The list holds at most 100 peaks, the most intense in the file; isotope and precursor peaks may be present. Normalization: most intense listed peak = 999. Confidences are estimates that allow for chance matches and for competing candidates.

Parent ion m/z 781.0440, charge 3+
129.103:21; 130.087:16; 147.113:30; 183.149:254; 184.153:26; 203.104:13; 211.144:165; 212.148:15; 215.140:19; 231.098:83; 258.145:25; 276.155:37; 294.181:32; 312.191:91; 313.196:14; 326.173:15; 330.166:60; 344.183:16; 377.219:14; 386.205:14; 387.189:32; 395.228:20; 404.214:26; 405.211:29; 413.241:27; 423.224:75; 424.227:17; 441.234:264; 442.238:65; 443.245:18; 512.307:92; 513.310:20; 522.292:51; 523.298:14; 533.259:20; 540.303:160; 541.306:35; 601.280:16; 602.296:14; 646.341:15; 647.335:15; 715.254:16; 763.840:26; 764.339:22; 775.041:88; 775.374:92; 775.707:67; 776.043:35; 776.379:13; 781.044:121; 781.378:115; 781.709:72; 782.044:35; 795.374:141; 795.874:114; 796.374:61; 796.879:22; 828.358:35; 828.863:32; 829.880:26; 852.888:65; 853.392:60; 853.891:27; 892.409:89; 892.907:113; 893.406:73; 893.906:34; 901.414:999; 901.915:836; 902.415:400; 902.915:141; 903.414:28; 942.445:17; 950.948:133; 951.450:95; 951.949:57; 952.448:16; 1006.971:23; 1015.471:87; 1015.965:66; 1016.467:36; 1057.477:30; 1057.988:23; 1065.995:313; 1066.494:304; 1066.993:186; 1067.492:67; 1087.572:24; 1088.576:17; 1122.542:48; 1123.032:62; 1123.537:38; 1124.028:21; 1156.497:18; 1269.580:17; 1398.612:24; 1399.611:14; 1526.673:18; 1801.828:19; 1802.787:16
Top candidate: PLTEVPN(deam)GSNEDRGEVLEQEK
Estimated confidence: 0.98
Molecular formula: C97H157N27O40 | Calculated mass: 2340.1081 Da | Precursor error: +0.9 ppm | Measured neutral mass: 2340.110 Da | Stretches of unproven order: G8-D12, R13-V16
Interpreted peaks:
m/z 129.10: y1-H2O
m/z 130.09: y1-NH3
m/z 147.11: y1
m/z 183.15: a2
m/z 184.15: a2 M+1
m/z 203.10: internal-TE-CO
m/z 211.14: b2
m/z 212.15: b2 M+1
m/z 215.14: internal-LT
m/z 231.10: internal-TE
m/z 258.15: y2-H2O
m/z 276.16: y2
m/z 294.18: b3-H2O
m/z 312.19: b3
m/z 313.20: b3 M+1
m/z 326.17: internal-EVP
m/z 330.17: internal-TEV
m/z 344.18: internal-LTE
m/z 386.21: y3-H2O
m/z 387.19: y3-NH3
m/z 404.21: y3
m/z 413.24: a4
m/z 423.22: b4-H2O
m/z 424.23: b4-H2O M+1
m/z 441.23: b4
m/z 442.24: internal-RGEV
m/z 443.25: internal-RGEV M+1
m/z 512.31: a5
m/z 513.31: a5 M+1
m/z 522.29: b5-H2O
m/z 523.30: b5-H2O M+1
m/z 533.26: y4
m/z 540.30: b5
m/z 541.31: b5 M+1
m/z 646.34: y5
m/z 775.04: parent-H2O³⁺
m/z 775.37: parent-H2O³⁺ M+1
m/z 775.71: parent-H2O³⁺ M+2
m/z 776.04: parent-H2O³⁺ M+3
m/z 781.04: parent³⁺
m/z 781.38: parent³⁺ M+1
m/z 781.71: parent³⁺ M+2
m/z 782.04: parent³⁺ M+3
m/z 795.37: y14²⁺
m/z 795.87: y14²⁺ M+1
m/z 796.37: y14²⁺ M+2
m/z 796.88: y14²⁺ M+3
m/z 852.89: y15²⁺
m/z 853.39: y15²⁺ M+1
m/z 853.89: y15²⁺ M+2
m/z 892.41: y16-H2O²⁺
m/z 892.91: y16-NH3²⁺
m/z 893.41: y16-NH3²⁺ M+1
m/z 893.91: y16-NH3²⁺ M+2
m/z 901.41: y16²⁺
m/z 901.92: y16²⁺ M+1
m/z 902.42: y16²⁺ M+2
m/z 902.92: y16²⁺ M+3
m/z 950.95: y17²⁺
m/z 951.45: y17²⁺ M+1
m/z 951.95: y17²⁺ M+2
m/z 952.45: y17²⁺ M+3
m/z 1015.47: y18²⁺
m/z 1015.97: y18²⁺ M+1
m/z 1016.47: y18²⁺ M+2
m/z 1057.48: y19-NH3²⁺
m/z 1057.99: y19-NH3²⁺ M+1
m/z 1066.00: y19²⁺
m/z 1066.49: y19²⁺ M+1
m/z 1066.99: y19²⁺ M+2
m/z 1067.49: y19²⁺ M+3
m/z 1087.57: y9
m/z 1088.58: y9 M+1
m/z 1122.54: y20²⁺
m/z 1801.83: y16

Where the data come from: The sample comes from Homo sapiens. Fragmentation | HCD.